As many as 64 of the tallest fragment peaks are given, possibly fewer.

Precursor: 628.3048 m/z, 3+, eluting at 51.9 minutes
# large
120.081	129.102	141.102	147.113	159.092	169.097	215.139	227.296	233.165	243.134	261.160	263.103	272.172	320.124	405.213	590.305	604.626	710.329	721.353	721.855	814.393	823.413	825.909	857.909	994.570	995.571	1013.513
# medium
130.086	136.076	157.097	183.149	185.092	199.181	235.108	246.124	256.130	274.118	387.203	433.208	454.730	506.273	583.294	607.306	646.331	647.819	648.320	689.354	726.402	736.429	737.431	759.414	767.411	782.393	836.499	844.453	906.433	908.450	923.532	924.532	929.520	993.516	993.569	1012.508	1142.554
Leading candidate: APSWFDTGLSEM[+15.9949]RLEK 0.99
Precursor mass error: -0.3 ppm | Intensity explained: 43% | Backbone bonds with an ion: 8 of 15 | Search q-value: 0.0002 | Precursor neutral mass: 1881.893 Da
Marked peaks: y1 = 147.113, y7 = 908.450, y7++ = 454.730, y10++ = 590.305, y11++ = 647.819, y12++ = 721.353, y13++ = 814.393, y14++ = 857.909, y15++ = 906.433, y15+++ = 604.626, b2 = 169.097, b3 = 256.130, y1-H2O = 129.102, y1-NH3 = 130.086, y7-CH4SO = 844.453, y12-CH4SO++ = 689.354, y13-CH4SO++ = 782.393, y14-CH4SO++ = 825.909, a2 = 141.102, Imm-F = 120.081, Imm-W = 159.092, y11++ isotope = 648.320, y12++ isotope = 721.855
Further peaks fit a co-eluting peptide: FDGILGM[+15.9949]AYPR (2+), giving b2 = 263.103, y2 = 272.172, b3 = 320.124, b4 = 433.208, y4 = 506.273, y6 = 710.329, y7 = 823.413, y9 = 993.516

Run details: Material from Homo sapiens was analysed. The protease here was trypsin. For these measurements the instrument was Orbitrap Exploris 480 and fragmentation was done by HCD.